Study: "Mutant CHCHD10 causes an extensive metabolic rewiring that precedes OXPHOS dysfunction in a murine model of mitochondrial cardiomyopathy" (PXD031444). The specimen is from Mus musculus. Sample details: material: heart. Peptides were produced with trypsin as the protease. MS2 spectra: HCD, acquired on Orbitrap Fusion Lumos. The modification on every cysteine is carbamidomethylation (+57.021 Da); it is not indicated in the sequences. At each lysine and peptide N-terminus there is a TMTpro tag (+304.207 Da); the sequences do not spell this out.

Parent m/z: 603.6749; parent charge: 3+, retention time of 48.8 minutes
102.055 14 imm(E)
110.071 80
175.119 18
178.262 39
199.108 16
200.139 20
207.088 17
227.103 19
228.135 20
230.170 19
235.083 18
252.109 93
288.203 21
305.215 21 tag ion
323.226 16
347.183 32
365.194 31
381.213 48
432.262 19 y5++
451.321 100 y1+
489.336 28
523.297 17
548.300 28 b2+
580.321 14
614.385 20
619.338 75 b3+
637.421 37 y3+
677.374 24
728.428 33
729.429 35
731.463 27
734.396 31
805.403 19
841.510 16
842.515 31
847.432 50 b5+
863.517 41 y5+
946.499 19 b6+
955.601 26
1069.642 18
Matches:
  NEAPMVPESVK (99%)
Mods: only the fixed ones
Bonds covered: 6 of 10
Protein match: Microtubule-associated protein 6 (Map6, Q7TSJ2)
Position in protein: 751-761
Observed mass: 1808.003 Da
Stretches of unproven order: N1-E2, P4-M5, P7-E8, S9-V10